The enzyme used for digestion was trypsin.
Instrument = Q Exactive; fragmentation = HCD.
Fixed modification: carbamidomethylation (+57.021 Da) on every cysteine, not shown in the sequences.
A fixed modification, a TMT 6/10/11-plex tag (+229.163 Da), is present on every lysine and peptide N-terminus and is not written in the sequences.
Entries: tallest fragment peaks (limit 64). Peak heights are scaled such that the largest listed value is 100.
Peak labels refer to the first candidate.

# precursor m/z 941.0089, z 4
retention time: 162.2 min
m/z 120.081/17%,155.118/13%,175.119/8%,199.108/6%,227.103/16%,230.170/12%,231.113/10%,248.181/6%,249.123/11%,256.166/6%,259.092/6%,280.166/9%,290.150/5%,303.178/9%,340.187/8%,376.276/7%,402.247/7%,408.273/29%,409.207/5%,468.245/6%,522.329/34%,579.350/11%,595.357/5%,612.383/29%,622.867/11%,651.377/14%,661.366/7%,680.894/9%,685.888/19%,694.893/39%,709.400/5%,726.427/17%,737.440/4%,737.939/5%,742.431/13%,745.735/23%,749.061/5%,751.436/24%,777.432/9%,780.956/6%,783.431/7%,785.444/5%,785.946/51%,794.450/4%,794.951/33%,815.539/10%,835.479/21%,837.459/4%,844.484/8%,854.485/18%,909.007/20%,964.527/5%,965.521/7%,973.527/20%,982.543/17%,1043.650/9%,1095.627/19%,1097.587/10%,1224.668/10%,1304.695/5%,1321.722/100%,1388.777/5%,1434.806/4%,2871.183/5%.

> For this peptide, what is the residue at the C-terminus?
R = arginine.

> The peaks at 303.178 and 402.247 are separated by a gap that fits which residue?
Measured gap 99.069 versus residue mass 99.068: a match to valine (V).

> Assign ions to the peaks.
  175.119 y1
  303.178 y2
  402.247 y3
  612.383 y5
  726.427 y6
  854.485 y7
  982.543 y8
  1095.627 y9
  1224.668 y10
  1321.722 y11
  661.366 y11^2
  1434.806 y12
  815.539 b3
  408.273 b3^2
  1043.650 b5
  522.329 b5^2
  579.350 b6^2
  622.867 b7^2
  651.377 b8^2
  1388.777 b9
  694.893 b9^2
  751.436 b10^2
  794.951 b11^2
  844.484 b12^2
  909.007 b13^2
  973.527 b14^2
  595.357 y5-NH3
  709.400 y6-NH3
  837.459 y7-NH3
  965.521 y8-NH3
  1304.695 y11-NH3
  685.888 b9-H2O^2
  742.431 b10-H2O^2
  785.946 b11-H2O^2
  835.479 b12-H2O^2
  964.527 b14-H2O^2
  199.108 internal PE-CO
  227.103 internal PE
  259.092 internal EE
  340.187 internal LPE
  468.245 internal PELQ
  120.081 F immonium
  230.170 intact tag

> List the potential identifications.
KLDLDNSGSLSVEEFM[+15.9949]SLPELQQNPLVQR - 90%

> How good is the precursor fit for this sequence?
The m/z calculates to 941.0012, so the error is +8.1 ppm.

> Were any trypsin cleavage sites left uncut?
1: after K1.

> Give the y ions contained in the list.
y1, y2, y3, y5, y6, y7, y8, y9, y10, y11 and y12.